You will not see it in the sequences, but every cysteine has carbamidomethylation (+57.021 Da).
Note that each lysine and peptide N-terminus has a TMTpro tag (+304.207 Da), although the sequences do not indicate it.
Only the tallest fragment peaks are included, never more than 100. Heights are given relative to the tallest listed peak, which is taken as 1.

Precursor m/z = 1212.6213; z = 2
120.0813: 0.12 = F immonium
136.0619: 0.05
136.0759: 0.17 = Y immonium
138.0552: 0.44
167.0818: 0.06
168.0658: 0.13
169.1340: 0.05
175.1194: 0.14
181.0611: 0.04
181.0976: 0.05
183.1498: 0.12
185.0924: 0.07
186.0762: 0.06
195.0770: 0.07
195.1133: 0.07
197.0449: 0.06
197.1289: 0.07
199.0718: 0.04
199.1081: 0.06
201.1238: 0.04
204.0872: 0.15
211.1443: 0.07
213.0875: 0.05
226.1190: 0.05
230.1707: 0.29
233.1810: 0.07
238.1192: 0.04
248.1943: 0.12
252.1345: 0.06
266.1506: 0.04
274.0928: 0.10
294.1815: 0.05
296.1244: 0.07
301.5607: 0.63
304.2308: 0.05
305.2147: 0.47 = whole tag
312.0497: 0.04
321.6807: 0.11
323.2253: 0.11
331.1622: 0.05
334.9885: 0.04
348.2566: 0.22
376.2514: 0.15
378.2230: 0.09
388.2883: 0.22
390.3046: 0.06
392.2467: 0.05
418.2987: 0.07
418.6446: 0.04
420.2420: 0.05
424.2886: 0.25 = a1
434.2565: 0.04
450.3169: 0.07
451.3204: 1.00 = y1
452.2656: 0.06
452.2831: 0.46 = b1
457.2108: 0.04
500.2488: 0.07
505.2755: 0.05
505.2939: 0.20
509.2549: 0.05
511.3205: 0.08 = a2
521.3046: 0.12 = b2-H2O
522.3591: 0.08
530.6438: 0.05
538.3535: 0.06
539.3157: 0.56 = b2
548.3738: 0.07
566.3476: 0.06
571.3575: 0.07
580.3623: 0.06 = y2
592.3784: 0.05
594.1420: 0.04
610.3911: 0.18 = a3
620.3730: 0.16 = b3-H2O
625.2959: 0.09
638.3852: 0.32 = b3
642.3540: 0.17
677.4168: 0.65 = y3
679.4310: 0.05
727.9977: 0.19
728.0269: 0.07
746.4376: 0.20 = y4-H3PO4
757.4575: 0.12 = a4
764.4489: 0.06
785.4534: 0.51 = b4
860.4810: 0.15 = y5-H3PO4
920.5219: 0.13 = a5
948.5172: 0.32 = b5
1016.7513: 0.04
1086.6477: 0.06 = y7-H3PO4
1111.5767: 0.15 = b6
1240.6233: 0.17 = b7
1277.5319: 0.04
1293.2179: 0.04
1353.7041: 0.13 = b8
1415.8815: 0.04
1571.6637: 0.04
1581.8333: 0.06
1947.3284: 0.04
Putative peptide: FSVFYYEILNS(+79.97)PEK, probability 99%
Modified residues: phosphorylation on S11
Chemical formula: C100[13C]14H169N18[15N]4O33P
Calculated mass: 2423.2311 Da
Mass error: -1.3 ppm
Matched intensity: 49%
Backbone bonds with an ion: 11 of 13
Neutral mass: 2423.228 Da
Order not shown by the fragments: L9-S11

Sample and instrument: The specimen is from Mus musculus. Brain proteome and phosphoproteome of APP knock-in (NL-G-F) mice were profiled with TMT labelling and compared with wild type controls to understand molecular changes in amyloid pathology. Peptides were produced with trypsin as the protease. Instrument: Q Exactive HF (fragmentation by HCD).